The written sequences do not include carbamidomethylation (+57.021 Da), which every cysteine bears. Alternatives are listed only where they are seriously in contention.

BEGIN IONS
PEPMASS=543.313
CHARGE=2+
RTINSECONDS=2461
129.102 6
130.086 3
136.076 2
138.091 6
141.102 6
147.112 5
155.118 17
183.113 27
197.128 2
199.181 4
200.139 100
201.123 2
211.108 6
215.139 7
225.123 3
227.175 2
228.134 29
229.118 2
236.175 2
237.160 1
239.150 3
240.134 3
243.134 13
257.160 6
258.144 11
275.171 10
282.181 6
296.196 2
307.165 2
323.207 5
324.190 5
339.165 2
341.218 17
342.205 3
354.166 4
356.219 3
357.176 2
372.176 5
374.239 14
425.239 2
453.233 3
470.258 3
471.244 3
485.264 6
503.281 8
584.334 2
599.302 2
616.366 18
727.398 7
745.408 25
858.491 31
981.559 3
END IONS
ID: NLLELEVQK
ID confidence: 0.99
Other contenders: nothing close
Mods: none | Monoisotopic mass: 1084.6128 Da | Source protein: Outer kinetochore KNL1 complex subunit KNL1 (KNL1, Q8NG31) | Organism: Homo sapiens | Residues the ladder does not order: N1-L2
Peak assignments: 200.14 is a2, 858.49 is y7, 228.13 is b2, 745.41 is y6, 616.37 is y5, 341.22 is b3, 374.24 is y3, 243.13 is int(LE), 258.14 is y2-NH3, 275.17 is y2, 503.28 is y4, 727.40 is y6-H2O, 215.14 is int(LE-CO), 257.16 is y2-H2O, 129.10 is y1-H2O, 211.11 is b2-NH3, 147.11 is y1, 323.21 is b3-H2O, 372.18 is int(ELE), 324.19 is b3-NH3, 354.17 is int(ELE-H2O), 199.18 is int(LL-CO), 453.23 is b4-NH3, 470.26 is b4, 471.24 is int(ELEV), 356.22 is int(LLE), 130.09 is y1-NH3, 225.12 is int(LE-H2O), 201.12 is int(EV-CO), 357.18 is int(EVQ), 227.18 is int(LL), 229.12 is int(EV), 339.17 is int(EVQ-H2O)

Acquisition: The sample was sourced from Homo sapiens. enzyme=trypsin. The spectra were recorded with HCD fragmentation.